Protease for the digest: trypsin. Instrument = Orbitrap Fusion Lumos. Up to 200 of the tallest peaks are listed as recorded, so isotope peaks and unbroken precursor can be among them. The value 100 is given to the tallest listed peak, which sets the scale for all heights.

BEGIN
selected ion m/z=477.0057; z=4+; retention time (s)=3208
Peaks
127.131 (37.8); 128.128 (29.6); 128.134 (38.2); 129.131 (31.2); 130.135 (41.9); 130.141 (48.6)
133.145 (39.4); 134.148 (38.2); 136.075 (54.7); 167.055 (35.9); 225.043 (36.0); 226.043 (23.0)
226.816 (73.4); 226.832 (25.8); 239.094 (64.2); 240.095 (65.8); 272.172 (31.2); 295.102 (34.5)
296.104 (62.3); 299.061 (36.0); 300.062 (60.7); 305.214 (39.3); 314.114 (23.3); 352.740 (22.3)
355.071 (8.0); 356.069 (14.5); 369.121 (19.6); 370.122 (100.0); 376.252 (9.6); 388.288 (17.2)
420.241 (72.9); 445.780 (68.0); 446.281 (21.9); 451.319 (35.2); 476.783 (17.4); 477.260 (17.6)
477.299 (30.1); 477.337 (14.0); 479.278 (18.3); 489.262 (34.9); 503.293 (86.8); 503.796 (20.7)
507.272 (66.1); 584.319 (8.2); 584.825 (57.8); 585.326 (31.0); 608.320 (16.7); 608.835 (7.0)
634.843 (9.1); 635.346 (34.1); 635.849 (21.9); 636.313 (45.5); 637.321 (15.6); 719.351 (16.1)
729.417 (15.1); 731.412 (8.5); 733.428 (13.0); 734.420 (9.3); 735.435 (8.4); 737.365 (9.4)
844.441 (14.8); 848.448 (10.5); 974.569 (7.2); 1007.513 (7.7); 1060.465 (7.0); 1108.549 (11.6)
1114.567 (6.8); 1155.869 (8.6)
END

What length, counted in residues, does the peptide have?
It has 10 residues.

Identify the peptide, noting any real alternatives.
[+304.2071]-DSETYDWK[+304.2071]PR
Match confidence: firm, 99%

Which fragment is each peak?
127.131  reporter ion
128.128  reporter ion
128.134  reporter ion
129.131  reporter ion
130.135  reporter ion
130.141  reporter ion
133.145  reporter ion
134.148  reporter ion
136.075  Y immonium
272.172  y2
305.214  whole tag
352.740  y3(2+)
420.241  b1
445.780  y4(2+)
446.281  y4(2+) isotope
479.278  a2
489.262  b2-H2O
503.293  y5(2+)
503.796  y5(2+) isotope
507.272  b2
584.825  y6(2+)
585.326  y6(2+) isotope
608.320  a3
635.346  y7(2+)
635.849  y7(2+) isotope
636.313  b3
637.321  b3 isotope
719.351  b4-H2O
737.365  b4

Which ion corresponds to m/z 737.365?
m/z 737.365 = b4; the first 4 residues (DSET), charge 1+.

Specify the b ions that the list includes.
b1, b2, b3 and b4.

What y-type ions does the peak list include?
y2, y3, y4, y5, y6 and y7.